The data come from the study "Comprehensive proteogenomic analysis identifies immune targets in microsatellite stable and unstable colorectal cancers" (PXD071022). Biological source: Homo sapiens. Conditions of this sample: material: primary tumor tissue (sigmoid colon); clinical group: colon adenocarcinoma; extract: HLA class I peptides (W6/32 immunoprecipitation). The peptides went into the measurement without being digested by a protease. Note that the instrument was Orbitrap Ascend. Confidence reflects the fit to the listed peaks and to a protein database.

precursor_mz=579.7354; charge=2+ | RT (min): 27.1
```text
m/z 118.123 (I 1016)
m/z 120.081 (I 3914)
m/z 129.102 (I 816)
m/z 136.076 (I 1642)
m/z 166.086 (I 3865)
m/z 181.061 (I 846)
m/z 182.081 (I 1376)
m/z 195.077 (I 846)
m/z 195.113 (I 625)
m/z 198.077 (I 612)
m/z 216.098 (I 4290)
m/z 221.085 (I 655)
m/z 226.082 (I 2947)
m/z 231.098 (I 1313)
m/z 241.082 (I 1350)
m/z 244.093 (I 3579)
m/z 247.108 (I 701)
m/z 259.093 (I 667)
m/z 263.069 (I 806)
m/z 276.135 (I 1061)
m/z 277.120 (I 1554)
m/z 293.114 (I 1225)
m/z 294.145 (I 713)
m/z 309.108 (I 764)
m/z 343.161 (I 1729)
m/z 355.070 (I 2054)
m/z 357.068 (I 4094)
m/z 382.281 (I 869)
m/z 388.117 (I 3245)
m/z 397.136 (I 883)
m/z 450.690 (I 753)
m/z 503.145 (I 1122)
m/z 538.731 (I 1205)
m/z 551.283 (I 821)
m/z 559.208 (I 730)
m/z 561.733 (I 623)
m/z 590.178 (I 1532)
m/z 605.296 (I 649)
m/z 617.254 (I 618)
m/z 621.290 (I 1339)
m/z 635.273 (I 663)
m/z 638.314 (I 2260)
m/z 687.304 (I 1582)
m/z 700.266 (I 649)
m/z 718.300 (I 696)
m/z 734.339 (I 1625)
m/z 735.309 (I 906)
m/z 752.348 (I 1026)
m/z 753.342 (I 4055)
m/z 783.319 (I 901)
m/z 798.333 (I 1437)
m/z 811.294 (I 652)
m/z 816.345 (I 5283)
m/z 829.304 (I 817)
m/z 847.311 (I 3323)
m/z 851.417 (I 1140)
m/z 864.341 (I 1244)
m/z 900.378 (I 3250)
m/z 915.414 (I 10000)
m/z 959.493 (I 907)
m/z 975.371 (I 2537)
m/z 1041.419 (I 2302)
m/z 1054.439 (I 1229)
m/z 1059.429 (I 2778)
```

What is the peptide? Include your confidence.
EEM(ox)DSKEQF
P(correct): 0.99

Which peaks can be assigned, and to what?
120.081 [Imm-F]; 166.086 [y1]; 231.098 [a2]; 241.082 [b2-H2O]; 259.093 [b2]; 276.135 [y2-H2O]; 277.120 [y2-NH3]; 294.145 [y2]; 388.117 [b3-H2O]; 450.690 [y7^2+]; 503.145 [b4-H2O]; 551.283 [y4]; 590.178 [b5-H2O]; 621.290 [y5-NH3]; 638.314 [y5]; 753.342 [y6]; 847.311 [b7-H2O]; 900.378 [y7]; 975.371 [b8-H2O]
Probable second peptide in the scan: NEVEKTM(ox)EY/2 at m/z 579.75, with 182.081 [y1]; 244.093 [b2]; 343.161 [b3]; 559.208 [y4]; 687.304 [y5]; 816.345 [y6]; 915.414 [y7]